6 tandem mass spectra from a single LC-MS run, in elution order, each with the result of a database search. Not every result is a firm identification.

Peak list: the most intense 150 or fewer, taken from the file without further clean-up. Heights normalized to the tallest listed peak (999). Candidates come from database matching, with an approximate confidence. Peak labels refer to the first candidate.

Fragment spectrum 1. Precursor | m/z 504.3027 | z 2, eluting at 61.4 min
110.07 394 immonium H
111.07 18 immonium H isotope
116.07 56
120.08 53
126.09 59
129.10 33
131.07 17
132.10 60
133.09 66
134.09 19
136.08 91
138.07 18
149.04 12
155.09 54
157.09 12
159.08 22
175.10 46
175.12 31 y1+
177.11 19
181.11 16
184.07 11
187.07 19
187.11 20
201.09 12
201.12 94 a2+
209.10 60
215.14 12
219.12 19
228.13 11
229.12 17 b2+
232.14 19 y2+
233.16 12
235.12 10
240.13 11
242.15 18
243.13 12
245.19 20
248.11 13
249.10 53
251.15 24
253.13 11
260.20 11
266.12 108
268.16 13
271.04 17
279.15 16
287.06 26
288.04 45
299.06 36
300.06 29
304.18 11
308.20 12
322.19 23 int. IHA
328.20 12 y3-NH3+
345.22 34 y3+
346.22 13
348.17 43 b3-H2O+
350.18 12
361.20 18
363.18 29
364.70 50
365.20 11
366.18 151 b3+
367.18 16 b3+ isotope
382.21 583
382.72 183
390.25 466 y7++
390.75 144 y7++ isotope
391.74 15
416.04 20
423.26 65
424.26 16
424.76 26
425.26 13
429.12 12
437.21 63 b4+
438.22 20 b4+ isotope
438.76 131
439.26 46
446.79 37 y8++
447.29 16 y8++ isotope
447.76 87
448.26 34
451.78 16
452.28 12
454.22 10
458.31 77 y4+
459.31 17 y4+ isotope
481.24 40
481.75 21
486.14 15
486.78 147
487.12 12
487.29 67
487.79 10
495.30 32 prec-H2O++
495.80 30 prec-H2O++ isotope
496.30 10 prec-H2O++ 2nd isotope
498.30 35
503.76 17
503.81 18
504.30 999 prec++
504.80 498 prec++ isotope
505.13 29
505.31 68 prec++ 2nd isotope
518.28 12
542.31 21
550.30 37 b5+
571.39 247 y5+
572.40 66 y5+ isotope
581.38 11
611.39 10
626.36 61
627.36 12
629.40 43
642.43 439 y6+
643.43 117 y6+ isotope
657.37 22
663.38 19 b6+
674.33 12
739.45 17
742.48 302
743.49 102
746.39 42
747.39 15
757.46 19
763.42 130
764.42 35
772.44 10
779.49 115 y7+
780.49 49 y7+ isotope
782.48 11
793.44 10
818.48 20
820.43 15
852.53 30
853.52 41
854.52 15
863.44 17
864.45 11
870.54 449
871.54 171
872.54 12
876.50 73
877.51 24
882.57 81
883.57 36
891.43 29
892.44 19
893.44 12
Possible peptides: {"DIHALILGR": "moderate", "HLDALLRGL": "very low"}
More than one sequence is compatible with the scan.

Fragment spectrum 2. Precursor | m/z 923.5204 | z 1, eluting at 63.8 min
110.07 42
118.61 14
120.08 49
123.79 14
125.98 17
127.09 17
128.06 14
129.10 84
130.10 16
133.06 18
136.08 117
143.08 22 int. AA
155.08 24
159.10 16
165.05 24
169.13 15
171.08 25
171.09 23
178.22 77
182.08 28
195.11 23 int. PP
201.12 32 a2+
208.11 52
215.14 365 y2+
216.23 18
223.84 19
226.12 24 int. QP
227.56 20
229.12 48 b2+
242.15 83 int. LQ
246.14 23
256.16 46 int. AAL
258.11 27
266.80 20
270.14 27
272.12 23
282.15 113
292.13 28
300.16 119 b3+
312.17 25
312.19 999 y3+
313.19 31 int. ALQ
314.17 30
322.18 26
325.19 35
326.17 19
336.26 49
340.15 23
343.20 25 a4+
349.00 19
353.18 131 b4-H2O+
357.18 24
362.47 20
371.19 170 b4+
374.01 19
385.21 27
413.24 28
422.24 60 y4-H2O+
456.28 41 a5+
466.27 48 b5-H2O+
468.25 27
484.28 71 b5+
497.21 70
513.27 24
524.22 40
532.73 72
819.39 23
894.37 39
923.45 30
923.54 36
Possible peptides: {"EVAALQPPV": "high"}
PTMs: none
Intensity explained: 58%
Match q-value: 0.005

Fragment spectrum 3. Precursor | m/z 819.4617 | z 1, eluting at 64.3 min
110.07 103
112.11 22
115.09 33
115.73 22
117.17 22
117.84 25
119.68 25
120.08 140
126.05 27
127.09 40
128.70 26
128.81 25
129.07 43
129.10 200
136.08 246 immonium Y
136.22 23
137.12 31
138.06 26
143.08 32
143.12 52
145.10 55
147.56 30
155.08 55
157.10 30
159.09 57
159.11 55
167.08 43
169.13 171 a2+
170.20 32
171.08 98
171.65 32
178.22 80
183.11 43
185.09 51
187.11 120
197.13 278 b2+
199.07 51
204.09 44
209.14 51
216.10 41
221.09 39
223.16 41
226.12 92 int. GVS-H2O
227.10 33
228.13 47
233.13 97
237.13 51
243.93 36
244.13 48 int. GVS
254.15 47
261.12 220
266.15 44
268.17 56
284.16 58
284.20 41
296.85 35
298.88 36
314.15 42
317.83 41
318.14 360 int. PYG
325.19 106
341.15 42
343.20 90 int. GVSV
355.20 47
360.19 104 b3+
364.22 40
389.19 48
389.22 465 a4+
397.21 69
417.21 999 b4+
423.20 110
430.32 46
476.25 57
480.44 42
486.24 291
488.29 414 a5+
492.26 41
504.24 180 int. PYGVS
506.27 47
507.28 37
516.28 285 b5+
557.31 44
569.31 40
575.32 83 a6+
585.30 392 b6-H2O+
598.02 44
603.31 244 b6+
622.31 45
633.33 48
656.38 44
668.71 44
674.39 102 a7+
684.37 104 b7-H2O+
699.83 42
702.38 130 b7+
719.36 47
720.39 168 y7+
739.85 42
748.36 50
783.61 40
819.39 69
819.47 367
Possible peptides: {"VPYGVSVV": "high"}
PTMs: none
Intensity explained: 51%
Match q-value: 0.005

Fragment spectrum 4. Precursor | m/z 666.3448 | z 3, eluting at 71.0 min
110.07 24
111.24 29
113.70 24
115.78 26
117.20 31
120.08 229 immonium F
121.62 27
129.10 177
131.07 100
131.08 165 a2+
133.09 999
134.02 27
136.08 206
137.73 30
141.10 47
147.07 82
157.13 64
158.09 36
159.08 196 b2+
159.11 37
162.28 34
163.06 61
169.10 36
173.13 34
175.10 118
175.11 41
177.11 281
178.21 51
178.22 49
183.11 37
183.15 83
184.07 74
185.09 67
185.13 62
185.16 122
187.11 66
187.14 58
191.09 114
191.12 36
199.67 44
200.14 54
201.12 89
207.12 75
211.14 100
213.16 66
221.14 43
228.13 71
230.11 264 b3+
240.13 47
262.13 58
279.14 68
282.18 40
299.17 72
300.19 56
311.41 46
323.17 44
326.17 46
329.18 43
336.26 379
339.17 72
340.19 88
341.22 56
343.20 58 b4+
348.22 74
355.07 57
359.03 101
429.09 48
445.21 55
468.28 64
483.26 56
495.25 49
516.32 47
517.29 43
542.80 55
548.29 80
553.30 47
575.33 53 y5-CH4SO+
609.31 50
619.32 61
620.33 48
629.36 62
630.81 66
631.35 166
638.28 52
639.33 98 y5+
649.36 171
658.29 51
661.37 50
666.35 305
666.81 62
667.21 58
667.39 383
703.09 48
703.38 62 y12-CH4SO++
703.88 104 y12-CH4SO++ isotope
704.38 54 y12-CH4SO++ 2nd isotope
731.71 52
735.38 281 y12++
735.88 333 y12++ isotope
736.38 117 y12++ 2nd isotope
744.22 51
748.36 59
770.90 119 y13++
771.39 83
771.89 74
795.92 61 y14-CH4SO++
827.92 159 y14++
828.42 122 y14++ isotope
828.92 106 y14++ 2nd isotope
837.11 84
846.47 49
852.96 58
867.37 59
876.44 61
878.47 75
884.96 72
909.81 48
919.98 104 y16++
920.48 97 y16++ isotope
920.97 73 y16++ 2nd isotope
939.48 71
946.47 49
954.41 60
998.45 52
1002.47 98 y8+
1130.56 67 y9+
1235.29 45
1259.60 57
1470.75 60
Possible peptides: {"SAALNAPIEKTDFGIFRM(ox)": "very high"}
PTMs: oxidation on M18
Intensity explained: 26%
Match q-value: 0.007

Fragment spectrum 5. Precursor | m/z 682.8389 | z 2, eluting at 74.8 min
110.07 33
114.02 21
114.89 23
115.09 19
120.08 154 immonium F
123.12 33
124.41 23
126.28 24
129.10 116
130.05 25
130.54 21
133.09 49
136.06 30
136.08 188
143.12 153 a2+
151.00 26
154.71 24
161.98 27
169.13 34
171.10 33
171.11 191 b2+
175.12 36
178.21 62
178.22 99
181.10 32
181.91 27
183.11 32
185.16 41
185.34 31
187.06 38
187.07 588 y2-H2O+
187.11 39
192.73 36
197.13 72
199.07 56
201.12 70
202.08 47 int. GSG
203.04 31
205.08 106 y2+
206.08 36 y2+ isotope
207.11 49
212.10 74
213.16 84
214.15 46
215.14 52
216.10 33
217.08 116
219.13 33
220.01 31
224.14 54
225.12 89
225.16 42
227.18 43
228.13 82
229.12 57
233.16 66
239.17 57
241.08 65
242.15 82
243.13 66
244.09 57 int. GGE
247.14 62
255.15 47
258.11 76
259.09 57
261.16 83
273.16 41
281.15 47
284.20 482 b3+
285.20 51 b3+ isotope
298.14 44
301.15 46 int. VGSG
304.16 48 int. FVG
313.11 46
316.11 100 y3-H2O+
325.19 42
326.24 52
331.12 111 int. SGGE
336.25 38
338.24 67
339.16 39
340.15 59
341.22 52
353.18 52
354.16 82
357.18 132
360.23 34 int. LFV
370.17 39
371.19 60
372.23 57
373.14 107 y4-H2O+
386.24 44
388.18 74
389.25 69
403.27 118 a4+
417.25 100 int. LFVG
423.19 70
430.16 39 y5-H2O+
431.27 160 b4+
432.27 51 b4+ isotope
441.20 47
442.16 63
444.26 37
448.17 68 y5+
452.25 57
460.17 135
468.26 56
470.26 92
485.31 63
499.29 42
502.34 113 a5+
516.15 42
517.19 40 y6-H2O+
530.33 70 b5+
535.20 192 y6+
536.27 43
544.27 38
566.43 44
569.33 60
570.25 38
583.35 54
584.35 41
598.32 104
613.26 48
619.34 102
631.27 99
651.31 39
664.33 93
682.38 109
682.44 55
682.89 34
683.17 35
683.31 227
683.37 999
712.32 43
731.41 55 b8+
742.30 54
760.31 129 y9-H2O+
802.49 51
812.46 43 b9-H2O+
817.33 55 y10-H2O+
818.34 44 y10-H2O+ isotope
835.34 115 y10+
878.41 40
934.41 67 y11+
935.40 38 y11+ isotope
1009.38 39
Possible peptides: {"GILFVGSGVSGGEEG": "very high"}
PTMs: none
Intensity explained: 34%
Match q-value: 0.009

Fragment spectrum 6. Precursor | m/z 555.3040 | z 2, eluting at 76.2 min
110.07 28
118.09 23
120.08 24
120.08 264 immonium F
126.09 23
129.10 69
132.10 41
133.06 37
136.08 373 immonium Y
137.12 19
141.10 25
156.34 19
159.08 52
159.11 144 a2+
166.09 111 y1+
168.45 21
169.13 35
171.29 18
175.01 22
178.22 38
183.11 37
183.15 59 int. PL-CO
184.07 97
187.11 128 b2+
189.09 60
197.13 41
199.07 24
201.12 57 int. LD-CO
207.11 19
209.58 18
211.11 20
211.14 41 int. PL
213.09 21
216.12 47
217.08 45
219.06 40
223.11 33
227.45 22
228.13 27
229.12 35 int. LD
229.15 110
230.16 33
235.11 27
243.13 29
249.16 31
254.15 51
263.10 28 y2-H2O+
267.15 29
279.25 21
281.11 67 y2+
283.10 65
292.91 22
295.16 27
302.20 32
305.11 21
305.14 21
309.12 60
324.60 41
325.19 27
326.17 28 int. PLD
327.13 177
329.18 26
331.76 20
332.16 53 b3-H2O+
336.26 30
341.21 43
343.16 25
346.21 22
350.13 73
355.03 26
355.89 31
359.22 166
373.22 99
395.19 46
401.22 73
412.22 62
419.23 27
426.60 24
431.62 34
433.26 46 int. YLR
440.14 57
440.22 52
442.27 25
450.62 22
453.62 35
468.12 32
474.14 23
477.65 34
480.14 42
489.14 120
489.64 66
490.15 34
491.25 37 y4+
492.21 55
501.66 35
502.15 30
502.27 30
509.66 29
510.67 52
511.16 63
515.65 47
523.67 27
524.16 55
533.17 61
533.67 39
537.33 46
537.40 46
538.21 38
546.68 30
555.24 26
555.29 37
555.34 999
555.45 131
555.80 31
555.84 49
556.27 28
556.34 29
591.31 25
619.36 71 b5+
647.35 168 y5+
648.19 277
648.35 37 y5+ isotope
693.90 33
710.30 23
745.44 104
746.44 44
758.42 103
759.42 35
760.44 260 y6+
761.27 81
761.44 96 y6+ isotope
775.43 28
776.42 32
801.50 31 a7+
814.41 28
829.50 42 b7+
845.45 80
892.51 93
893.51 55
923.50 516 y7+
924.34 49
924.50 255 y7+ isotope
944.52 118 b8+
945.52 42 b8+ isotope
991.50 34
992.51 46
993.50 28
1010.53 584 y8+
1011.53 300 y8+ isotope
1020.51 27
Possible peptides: {"VSYLRPLDF": "very high"}
PTMs: none
Intensity explained: 38%
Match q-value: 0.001
Probably mixed in: DTFFRPLNV, 2+, precursor 554.79. Ions: y1+ 118.09, b2+ 217.08, y4+ 442.27, y6+ 745.44, y7+ 892.51, b8+ 991.50

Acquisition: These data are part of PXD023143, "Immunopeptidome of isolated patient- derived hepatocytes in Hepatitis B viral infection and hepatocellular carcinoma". The specimen is from Homo sapiens. Recorded for this sample: extract: HLA-I bound peptides (immunoprecipitation). These are peptides measured without any protease digest. MS2 spectra: HCD, acquired on Orbitrap Fusion Lumos.